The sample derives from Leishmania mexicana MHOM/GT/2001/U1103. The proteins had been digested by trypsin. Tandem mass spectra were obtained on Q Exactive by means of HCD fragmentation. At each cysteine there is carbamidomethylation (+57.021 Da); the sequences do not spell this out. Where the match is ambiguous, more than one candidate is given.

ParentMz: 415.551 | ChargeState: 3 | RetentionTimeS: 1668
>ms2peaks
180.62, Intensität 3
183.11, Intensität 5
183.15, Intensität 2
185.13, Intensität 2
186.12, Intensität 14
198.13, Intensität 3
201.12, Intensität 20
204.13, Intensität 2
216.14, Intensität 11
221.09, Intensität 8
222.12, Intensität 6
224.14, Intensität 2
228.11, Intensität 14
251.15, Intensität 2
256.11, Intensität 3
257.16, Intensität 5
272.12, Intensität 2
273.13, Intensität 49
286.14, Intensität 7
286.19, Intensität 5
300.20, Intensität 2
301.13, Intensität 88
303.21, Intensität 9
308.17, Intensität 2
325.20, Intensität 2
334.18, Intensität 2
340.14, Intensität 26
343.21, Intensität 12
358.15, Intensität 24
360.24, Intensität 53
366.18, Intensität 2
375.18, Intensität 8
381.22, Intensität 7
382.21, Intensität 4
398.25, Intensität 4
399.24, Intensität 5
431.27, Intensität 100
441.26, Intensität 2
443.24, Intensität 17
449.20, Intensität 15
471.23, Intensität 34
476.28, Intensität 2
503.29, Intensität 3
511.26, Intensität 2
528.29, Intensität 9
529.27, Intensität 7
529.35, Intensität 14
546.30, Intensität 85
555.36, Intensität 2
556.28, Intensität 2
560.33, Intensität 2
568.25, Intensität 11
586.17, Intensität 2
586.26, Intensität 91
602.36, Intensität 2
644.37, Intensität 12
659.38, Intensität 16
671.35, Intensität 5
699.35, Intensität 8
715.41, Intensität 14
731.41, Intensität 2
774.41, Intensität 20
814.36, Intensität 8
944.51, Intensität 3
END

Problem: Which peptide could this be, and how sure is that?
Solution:
* HYGIDLDAGKR | very strong, 99%

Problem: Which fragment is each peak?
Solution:
ion	m/z
y2+	303.21
y3+	360.24
y3++	180.62
y4+	431.27
y4++	216.14
y5+	546.30
y6+	659.38
y7+	774.41
y9+	944.51
b2+	301.13
b3+	358.15
b4+	471.23
b5+	586.26
b6+	699.35
b7+	814.36
y2-NH3+	286.19
y3-NH3+	343.21
y5-H2O+	528.29
y5-NH3+	529.27
b3-H2O+	340.14
b5-H2O+	568.25
a2+	273.13
a4+	443.24
a6+	671.35
internal GK	186.12
internal YG	221.09
internal AGK	257.16
internal GID	286.14
internal YGI	334.18
internal YGID	449.20

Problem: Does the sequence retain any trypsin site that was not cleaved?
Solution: 1; cleavage was missed after K10.

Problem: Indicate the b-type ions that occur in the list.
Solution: b2, b3, b4, b5, b6 and b7.

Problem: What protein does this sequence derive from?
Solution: 40S ribosomal protein S8 (LMXM_24_2070, E9AX53), residues 116 to 126.

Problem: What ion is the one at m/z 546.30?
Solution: Identity of m/z 546.30: y5+ - the last 5 residues (DAGKR), charge 1+.